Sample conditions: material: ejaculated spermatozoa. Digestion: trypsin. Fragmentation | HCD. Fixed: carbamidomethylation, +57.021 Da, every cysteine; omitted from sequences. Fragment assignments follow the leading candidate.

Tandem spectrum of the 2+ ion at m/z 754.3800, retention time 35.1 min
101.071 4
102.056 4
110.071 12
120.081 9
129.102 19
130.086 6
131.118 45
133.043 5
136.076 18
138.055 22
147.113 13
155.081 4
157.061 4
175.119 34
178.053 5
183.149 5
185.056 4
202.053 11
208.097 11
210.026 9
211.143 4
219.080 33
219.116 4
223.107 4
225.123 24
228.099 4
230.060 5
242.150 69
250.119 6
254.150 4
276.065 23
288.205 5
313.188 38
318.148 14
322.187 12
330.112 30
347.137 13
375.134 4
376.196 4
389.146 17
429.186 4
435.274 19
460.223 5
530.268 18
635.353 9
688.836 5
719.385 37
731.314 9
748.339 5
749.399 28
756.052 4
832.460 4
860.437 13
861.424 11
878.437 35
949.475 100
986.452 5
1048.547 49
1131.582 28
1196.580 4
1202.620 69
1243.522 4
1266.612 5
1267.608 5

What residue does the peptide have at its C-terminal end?
R, arginine.

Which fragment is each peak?
175.119 [y1], 322.187 [y2], 435.274 [y3], 635.353 [y5], 749.399 [y6], 878.437 [y7], 949.475 [y8], 1048.547 [y9], 1266.612 [y11], 242.150 [b2], 313.188 [b3], 460.223 [b4], 860.437 [y7-H2O], 1131.582 [y10-CH4SO], 1202.620 [y11-CH4SO], 688.836 [y12-H2O^2], 225.123 [b2-NH3], 219.080 [internal AM(+15.99)], 318.148 [internal AM(+15.99)V], 347.137 [internal QAM(+15.99)], 101.071 [immonium Q], 102.056 [immonium E], 120.081 [immonium F], 1267.608 [y11+i]

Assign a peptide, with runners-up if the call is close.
{"IQAM(+15.99)VAENAELFR": "99%"}

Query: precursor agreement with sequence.
The calculated m/z is 754.3823, so the error is -3.1 ppm.

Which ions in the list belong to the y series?
y1, y2, y3, y5, y6, y7, y8, y9 and y11.

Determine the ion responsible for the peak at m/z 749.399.
At m/z 749.399 the ion is y6, which denotes the last 6 residues (NAELFR), charge 1+.

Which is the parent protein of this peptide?
Dynein axonemal heavy chain 17 (DNAH17, Q9UFH2), residues 839 to 851.